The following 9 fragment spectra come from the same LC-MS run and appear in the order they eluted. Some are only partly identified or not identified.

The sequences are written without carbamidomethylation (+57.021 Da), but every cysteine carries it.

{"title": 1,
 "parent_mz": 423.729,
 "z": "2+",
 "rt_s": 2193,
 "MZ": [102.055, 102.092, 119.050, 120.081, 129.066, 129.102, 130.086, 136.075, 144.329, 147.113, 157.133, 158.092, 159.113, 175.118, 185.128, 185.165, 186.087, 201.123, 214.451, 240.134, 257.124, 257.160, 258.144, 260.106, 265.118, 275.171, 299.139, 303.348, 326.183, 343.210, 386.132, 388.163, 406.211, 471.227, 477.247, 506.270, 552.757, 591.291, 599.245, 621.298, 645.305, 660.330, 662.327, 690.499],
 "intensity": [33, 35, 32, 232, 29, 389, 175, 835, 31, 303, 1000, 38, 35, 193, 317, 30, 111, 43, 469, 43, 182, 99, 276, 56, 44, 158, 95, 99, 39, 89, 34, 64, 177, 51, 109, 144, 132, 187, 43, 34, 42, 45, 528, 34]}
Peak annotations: 147.11 = y1 +K | 275.17 = y2 +Q | 406.21 = y3 +M | 477.25 = y4 +A | 591.29 = y5 +N | 662.33 = y6 +A | 185.13 = b2 +AL | 129.10 = y1-H2O | 130.09 = y1-NH3 | 257.16 = y2-H2O | 258.14 = y2-NH3 | 645.31 = y6-NH3 | 157.13 = a2 | 158.09 = internal AN-CO | 186.09 = internal AN | 257.12 = internal ANA | 260.11 = internal MQ | 388.16 = internal ANAM
Suggested sequence: ALANAMQK 0.98
Mods: none; Theoretical neutral mass: 845.4429 Da; Intensity explained: 59%; Precursor neutral mass: 845.443 Da

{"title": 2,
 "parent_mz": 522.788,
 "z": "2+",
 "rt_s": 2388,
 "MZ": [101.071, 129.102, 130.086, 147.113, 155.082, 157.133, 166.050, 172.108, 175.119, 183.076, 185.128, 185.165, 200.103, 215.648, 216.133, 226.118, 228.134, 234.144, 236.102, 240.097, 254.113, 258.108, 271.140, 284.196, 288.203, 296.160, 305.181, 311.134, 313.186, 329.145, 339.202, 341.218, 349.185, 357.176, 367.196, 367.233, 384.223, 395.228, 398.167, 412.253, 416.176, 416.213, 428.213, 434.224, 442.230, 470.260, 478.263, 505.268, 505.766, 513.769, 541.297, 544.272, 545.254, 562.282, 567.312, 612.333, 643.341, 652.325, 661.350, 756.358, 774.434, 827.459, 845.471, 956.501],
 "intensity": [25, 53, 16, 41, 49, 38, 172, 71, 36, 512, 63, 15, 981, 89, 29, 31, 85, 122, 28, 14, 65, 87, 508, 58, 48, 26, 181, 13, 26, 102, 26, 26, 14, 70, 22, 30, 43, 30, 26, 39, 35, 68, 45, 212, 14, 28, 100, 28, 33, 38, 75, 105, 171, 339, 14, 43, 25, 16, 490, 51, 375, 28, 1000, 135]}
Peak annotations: 147.11 = y1 +K | 234.14 = y2 +S | 562.28 = y5 +VDN | 228.13 = b2 +IN | 341.22 = b3 +I | 412.25 = b4 +A | 129.10 = y1-H2O | 130.09 = y1-NH3 | 216.13 = y2-H2O | 544.27 = y5-H2O | 545.25 = y5-NH3 | 395.23 = b4-NH3
Suggested sequence: INIAAVDNSK 0.80 or anything else 0.20
Precursor neutral mass: 1043.561 Da

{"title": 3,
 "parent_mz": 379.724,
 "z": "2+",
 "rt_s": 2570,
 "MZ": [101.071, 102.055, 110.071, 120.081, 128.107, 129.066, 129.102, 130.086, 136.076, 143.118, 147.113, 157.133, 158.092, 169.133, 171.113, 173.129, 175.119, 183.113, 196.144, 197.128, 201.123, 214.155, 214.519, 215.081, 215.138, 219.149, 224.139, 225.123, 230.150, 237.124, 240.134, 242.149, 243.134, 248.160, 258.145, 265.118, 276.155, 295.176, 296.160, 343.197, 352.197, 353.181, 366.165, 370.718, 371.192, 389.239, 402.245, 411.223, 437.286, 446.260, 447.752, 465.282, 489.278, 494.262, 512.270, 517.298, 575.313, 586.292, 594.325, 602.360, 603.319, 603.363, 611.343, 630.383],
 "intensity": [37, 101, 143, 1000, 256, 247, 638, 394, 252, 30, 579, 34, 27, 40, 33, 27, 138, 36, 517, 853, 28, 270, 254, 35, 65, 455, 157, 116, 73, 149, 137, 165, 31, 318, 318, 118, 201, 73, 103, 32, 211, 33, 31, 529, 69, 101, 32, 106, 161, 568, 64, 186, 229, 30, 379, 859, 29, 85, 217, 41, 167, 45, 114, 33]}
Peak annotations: 147.11 = y1 +K | 276.16 = y2 +E | 389.24 = y3 +L | 446.26 = y4 +G | 517.30 = y5 +A | 630.38 = y6 +I | 242.15 = b2 +QI | 129.10 = y1-H2O | 130.09 = y1-NH3 | 258.15 = y2-H2O | 224.14 = b2-H2O | 225.12 = b2-NH3 | 295.18 = b3-H2O | 296.16 = b3-NH3 | 352.20 = b4-H2O | 353.18 = b4-NH3 | 465.28 = b5-H2O | 594.33 = b6-H2O | 101.07 = a1 | 214.16 = a2 | 370.72 = precursor-H2O++ | 129.07 = internal AG | 143.12 = internal GL-CO | 171.11 = internal GL | 215.14 = internal LE-CO | 243.13 = internal LE | 371.19 = internal AGLE | 102.06 = Imm-E
Suggested sequence: QIAGLEK 0.98
Mods: none; Theoretical neutral mass: 757.4334 Da; Intensity explained: 50%; Precursor neutral mass: 757.433 Da

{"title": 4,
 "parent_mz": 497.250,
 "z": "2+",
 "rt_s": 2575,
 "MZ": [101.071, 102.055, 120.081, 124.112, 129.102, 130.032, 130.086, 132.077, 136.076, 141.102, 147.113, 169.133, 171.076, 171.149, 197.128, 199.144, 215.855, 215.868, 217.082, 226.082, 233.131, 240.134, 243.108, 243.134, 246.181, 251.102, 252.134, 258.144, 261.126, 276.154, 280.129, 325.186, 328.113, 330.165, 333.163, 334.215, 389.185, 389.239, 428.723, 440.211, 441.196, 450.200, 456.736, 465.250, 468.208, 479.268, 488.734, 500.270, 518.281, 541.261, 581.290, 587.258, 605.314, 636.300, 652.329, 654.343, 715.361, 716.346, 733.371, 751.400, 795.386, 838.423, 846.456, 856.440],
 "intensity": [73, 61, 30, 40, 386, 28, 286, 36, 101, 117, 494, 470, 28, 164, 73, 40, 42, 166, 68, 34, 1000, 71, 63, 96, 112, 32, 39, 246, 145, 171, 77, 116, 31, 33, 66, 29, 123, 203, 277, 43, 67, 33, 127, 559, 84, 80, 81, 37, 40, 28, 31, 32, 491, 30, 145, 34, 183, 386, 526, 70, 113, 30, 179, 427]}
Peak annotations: 147.11 = y1 +K | 276.15 = y2 +E | 389.24 = y3 +L | 518.28 = y4 +E | 605.31 = y5 +S | 733.37 = y6 +Q | 846.46 = y7 +I | 261.13 = b2 +M(+15.99)I | 389.19 = b3 +Q | 129.10 = y1-H2O | 130.09 = y1-NH3 | 258.14 = y2-H2O | 500.27 = y4-H2O | 715.36 = y6-H2O | 716.35 = y6-NH3 | 197.13 = b2-CH4SO | 325.19 = b3-CH4SO | 541.26 = b5-CH4SO | 654.34 = b6-CH4SO | 233.13 = a2 | 465.25 = precursor-CH4SO++ | 488.73 = precursor-NH3++ | 217.08 = internal SE | 243.13 = internal EL | 330.17 = internal SEL | 101.07 = Imm-Q | 102.06 = Imm-E
Suggested sequence: M(+15.99)IQSELEK 0.75 or anything else 0.25
Precursor neutral mass: 992.485 Da

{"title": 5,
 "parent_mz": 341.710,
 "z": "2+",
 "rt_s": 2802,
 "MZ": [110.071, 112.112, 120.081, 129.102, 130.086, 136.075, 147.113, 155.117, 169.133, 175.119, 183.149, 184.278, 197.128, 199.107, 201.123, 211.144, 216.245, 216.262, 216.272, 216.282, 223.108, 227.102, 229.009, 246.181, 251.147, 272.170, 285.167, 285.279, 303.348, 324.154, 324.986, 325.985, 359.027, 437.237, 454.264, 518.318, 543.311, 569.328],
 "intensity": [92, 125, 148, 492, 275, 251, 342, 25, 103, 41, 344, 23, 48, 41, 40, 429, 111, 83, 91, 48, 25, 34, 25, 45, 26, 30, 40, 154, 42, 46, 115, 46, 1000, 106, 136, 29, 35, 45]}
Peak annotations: nothing assigned
Suggested sequence: not identified
Precursor neutral mass: 681.405 Da

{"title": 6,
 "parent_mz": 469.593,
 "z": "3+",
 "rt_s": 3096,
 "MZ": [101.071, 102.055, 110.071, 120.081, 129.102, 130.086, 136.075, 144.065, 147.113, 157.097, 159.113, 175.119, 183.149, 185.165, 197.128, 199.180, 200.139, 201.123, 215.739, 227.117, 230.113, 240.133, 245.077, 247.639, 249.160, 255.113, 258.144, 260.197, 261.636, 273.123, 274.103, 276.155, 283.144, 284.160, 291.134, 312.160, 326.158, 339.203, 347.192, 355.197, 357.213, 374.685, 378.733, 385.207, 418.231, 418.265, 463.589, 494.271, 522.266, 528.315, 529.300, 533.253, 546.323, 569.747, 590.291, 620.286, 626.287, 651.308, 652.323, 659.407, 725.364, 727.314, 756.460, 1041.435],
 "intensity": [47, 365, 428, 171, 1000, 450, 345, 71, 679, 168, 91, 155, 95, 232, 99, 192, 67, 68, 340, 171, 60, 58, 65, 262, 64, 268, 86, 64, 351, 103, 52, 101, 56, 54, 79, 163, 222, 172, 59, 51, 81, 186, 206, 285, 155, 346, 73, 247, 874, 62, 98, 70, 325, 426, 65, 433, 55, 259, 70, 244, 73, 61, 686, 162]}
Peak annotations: nothing assigned
Suggested sequence: unknown
Precursor neutral mass: 1405.757 Da

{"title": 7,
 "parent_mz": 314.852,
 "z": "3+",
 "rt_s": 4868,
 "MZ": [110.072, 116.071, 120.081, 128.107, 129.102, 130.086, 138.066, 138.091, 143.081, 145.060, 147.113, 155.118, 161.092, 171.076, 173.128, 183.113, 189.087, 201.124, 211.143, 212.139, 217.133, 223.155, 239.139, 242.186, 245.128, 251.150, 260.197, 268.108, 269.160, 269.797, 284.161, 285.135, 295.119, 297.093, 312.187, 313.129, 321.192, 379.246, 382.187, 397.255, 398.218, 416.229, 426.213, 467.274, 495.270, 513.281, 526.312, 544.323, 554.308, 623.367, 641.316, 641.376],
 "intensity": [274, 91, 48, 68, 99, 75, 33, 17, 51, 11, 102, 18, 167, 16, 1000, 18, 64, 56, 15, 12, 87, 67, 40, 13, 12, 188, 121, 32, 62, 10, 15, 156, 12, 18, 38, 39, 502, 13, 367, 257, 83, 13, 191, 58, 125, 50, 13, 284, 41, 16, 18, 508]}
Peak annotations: 147.11 = y1 +K | 260.20 = y2 +L | 397.26 = y3 +H | 544.32 = y4 +F | 641.38 = y5 +P | 321.19 = y5++ | 189.09 = b2 +TS | 129.10 = y1-H2O | 130.09 = y1-NH3 | 242.19 = y2-H2O | 379.25 = y3-H2O | 526.31 = y4-H2O | 171.08 = b2-H2O | 284.16 = b3-H2O | 161.09 = a2 | 173.13 = internal SI-CO | 183.11 = internal SI-H2O | 201.12 = internal SI | 211.14 = internal IP | 217.13 = internal PF-CO | 223.16 = internal HL-CO | 245.13 = internal PF | 251.15 = internal HL | 285.14 = internal FH | 382.19 = internal PFH | 398.22 = internal FHL | 495.27 = internal IPFH | 110.07 = Imm-H | 120.08 = Imm-F
Suggested sequence: TSIPFHLK 0.99
Mods: none; Theoretical neutral mass: 941.5335 Da; Intensity explained: 83%; Precursor neutral mass: 941.534 Da

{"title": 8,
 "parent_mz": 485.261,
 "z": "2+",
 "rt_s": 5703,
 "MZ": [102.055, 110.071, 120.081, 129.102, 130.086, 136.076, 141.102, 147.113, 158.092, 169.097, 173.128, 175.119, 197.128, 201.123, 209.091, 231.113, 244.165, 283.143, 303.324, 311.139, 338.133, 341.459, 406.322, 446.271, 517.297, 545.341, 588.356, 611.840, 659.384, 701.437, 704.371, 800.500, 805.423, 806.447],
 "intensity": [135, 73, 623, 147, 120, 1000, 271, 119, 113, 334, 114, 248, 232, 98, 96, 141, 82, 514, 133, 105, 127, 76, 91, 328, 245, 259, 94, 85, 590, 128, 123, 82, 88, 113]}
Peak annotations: 175.12 = y1 +R | 446.27 = y4 +SAL | 545.34 = y5 +V | 659.38 = y6 +N | 806.45 = y7 +F | 311.14 = b2 +YF | 158.09 = y1-NH3 | 283.14 = a2 | 120.08 = Imm-F | 136.08 = Imm-Y
Suggested sequence: YFNVSALR 0.95
Mods: none; Theoretical neutral mass: 968.5080 Da; Intensity explained: 55%; Precursor neutral mass: 968.507 Da

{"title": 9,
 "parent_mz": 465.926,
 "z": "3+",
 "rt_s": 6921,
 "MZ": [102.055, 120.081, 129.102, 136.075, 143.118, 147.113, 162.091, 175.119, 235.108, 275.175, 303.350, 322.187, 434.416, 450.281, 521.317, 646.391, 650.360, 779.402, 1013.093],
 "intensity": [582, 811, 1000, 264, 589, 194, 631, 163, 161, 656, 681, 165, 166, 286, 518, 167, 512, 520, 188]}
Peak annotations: 147.11 = y1 +K | 450.28 = y3 +FR | 521.32 = y4 +A | 650.36 = y5 +E | 779.40 = y6 +E | 129.10 = y1-H2O | 102.06 = Imm-E | 120.08 = Imm-F
Suggested sequence: KLDFLEEAFRK 0.98
Mods: none; Theoretical neutral mass: 1394.7558 Da; Intensity explained: 54%; Precursor neutral mass: 1394.756 Da

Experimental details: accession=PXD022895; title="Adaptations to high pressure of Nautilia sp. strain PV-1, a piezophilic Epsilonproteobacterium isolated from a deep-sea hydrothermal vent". Species: Nautilia sp. PV-1. Experimental condition: strain: PV-1; material: cells; genome: NZ_CP026530. Proteins were subjected to digestion with trypsin. MS instrument: Q Exactive HF.